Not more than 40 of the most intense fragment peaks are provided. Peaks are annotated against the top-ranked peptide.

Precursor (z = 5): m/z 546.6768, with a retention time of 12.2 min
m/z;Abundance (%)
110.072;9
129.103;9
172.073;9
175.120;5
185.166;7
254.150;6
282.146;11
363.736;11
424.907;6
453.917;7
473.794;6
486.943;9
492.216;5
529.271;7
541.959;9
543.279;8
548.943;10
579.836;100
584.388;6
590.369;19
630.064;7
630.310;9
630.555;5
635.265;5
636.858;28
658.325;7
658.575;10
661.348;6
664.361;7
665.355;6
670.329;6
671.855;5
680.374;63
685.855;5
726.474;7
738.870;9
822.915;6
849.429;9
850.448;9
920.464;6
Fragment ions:
immonium H: 110.072
y1-H2O: 129.103
a2: 185.166
b9++: 543.279
y14+++: 548.943
y10-NH3++: 630.310
y12++: 738.870
y14++: 822.915
Call: VLKDHEPEHPAAEEEHEHVVRNK, tentative
Measured neutral mass: 2728.348 Da

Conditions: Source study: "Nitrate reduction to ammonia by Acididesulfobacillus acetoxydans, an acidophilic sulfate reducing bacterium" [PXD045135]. Sample species: Acididesulfobacillus acetoxydans. The sample: strain: DSM 29876; material: cells; medium: anoxic basal medium with glycerol and yeast extract; time: mid-exponential phase; treatment: sulfate as electron acceptor (20 mM sulfate). The sample was digested using trypsin. Precursors were fragmented using HCD; instrument: Orbitrap Exploris 480.